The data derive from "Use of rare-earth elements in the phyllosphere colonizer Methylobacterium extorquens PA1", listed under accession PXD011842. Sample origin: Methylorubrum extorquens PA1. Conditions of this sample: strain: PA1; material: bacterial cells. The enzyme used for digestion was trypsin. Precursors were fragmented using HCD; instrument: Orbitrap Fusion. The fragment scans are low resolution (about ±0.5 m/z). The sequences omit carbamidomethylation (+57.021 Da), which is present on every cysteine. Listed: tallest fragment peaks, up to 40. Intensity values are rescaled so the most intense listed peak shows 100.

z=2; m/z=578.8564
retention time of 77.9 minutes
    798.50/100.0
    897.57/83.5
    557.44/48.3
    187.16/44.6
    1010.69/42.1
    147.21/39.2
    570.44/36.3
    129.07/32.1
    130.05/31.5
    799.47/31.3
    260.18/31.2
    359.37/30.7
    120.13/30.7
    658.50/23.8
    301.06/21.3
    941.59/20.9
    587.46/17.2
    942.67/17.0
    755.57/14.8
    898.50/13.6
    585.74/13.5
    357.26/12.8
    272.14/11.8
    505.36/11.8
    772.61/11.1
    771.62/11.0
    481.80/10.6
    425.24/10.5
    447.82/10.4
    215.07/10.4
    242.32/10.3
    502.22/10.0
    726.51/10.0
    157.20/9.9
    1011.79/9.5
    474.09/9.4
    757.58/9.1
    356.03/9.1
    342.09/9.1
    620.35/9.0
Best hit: (carb)-LRASVLDVLK
Reliability: 55%
What each peak is: 129.07 -> a1 or y1-H2O, 147.21 -> y1, 157.20 -> b1, 242.32 -> y2-H2O, 260.18 -> y2, 359.37 -> y3, 587.46 -> y5, 755.57 -> y7-H2O, 798.50 -> b7, 799.47 -> b7+i, 897.57 -> b8, 898.50 -> b8+i, 1010.69 -> b9, 1011.79 -> b9+i